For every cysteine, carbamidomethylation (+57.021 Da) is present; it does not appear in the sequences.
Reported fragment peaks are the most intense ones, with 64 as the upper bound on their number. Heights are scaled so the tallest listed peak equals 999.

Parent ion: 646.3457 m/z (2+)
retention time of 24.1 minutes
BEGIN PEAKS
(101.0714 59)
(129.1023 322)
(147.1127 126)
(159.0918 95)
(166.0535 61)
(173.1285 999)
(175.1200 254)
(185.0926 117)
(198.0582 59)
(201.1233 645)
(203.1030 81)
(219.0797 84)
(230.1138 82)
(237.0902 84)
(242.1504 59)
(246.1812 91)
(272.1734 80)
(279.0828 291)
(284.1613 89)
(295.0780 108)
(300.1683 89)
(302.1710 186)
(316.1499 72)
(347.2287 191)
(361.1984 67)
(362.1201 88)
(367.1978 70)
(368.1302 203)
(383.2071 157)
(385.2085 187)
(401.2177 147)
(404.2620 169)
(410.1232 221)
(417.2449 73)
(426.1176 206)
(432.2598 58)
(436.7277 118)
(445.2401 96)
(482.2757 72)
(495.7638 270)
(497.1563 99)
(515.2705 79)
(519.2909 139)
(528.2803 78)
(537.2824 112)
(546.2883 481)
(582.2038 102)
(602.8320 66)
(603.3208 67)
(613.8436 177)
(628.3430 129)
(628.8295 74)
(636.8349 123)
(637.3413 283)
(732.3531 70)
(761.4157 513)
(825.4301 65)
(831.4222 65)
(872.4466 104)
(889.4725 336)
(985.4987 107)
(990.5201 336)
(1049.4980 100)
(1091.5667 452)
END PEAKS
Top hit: SLTTQLEDTKR 0.99
Formula: C53H94N16O21; Monoisotopic mass: 1290.6779 Da; Precursor mass error: -0.8 ppm; Intensity explained: 58%; Bond coverage: 8 of 10; Source protein: Myosin heavy chain, muscle (PSYICH_LOCUS1747, A0A9P0CBR1); Organism: Psylliodes chrysocephalus; Termini: one end was not made by the enzyme; Order not fixed by the main ion series: L6-E7, T9-K10
Fragment ions: Imm-Q at 101.0714 | a2 at 173.1285 | y1 at 175.1200 | internal TT-H2O at 185.0926 | b2 at 201.1233 | internal TT at 203.1030 | internal TQ at 230.1138 | internal QL at 242.1504 | b3-H2O at 284.1613 | b3 at 302.1710 | b4-H2O at 385.2085 | y3 at 404.2620 | y7-NH3++ at 436.7277 | y7++ at 445.2401 | y8++ at 495.7638 | y4 at 519.2909 | y9-H2O++ at 537.2824 | y9++ at 546.2883 | y10++ at 602.8320 | p-H2O++ at 637.3413 | y6 at 761.4157 | y7-NH3 at 872.4466 | y7 at 889.4725 | y8 at 990.5201 | y9 at 1091.5667

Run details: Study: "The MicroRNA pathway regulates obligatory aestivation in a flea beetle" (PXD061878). The origin of the sample is Psylliodes chrysocephalus. Conditions of this sample: material: whole body, adult females (pool of 4). The peptides come from proteins digested with trypsin. Mass spectrometer Q Exactive, fragmentation HCD.